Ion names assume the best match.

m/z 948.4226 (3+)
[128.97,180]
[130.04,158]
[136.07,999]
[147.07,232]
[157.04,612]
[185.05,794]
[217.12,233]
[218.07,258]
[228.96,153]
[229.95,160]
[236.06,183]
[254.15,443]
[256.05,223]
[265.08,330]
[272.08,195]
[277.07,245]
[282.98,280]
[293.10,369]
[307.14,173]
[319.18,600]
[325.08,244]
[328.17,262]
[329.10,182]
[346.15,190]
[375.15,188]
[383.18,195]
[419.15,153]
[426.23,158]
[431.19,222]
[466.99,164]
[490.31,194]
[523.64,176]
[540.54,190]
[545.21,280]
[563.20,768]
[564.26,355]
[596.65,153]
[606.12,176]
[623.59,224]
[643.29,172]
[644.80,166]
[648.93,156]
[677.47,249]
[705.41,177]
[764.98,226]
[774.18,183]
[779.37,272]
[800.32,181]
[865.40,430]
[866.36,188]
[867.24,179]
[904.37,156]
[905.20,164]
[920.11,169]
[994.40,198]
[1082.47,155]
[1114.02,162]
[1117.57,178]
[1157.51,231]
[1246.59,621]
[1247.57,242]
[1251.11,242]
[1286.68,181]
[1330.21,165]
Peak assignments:
y(1) +K: 147.07
y(2) +A: 218.07
y(3) +T: 319.18
y(5) +PF: 563.20
y(6) +N: 677.47
y(8) +ST: 865.40
y(9) +E: 994.40
y(10) +Y: 1157.51
b(2) +SP: 185.05
b(3) +S: 272.08
b(5) +AF: 490.31
b(11): 1246.59
b(12)++ +Y: 705.41
b(3)-H2O: 254.15
b(4)-H2O: 325.08
a(2): 157.04
immonium Y: 136.07
y(5) iso1: 564.26
y(8) iso1: 866.36
b(11) iso1: 1247.57
Shortlist:
  SPSAFNENRQDYFEYESTNPFTAK selected as M+1 [unlikely, 35%]
  SPSAFNENRQ[+0.9840]DYFEYESTNPFTAK [unlikely, 20%]
  SPSAFN[+0.9840]ENRQDYFEYESTNPFTAK [unlikely, 15%]
  SPSAFNEN[+0.9840]RQDYFEYESTNPFTAK [unlikely, 15%]

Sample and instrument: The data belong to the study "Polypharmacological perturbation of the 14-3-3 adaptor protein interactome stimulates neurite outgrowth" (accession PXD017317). Organism of origin: Rattus norvegicus. The digestion used trypsin. MS instrument: Orbitrap Fusion. Fragments were measured at unit resolution, so match them within 0.5 m/z.